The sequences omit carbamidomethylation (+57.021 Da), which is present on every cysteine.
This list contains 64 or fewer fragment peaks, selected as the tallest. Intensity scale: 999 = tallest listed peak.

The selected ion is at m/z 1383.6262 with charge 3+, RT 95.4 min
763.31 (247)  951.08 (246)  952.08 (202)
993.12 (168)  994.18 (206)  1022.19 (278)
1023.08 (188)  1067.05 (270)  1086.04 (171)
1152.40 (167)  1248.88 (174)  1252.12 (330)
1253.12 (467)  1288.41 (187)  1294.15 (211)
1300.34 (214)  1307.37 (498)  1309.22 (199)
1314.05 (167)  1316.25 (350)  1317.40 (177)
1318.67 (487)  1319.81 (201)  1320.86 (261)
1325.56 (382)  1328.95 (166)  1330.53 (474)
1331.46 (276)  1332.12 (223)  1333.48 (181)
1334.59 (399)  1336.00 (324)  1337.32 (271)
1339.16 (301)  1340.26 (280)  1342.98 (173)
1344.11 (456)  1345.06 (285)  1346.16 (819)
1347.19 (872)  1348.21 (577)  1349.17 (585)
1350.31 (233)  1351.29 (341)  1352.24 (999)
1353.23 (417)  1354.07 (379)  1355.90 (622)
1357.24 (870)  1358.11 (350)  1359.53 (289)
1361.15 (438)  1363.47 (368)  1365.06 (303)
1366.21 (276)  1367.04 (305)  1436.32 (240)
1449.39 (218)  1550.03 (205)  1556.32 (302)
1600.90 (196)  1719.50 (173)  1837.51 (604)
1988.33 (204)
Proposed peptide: TYDDGAGDVDRDFEALALDLTGEGDTAITEASTSSIADDR (90%)
PTMs: none; Elemental formula: C171H266N46O74; Theoretical neutral mass: 4147.8465 Da; Precursor mass error: +2.5 ppm; Backbone bonds with an ion: 7 of 39; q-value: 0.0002; Observed mass: 4147.857 Da; Residues whose order the peaks leave open: T1-V9, D10-G24, D25-T26, A27-I28, T29-T33, S34-I36, A37-D39
Peak identities: y7 = 763.31 | y31³⁺ = 1086.04 | b24²⁺ = 1248.88 | b26²⁺ = 1357.24 | b28²⁺ = 1449.39 | b36²⁺ = 1837.51 | b39²⁺ = 1988.33

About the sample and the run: The proteins had been digested by trypsin. Acquired with CID fragmentation. Fragment m/z values are accurate only to about 0.5.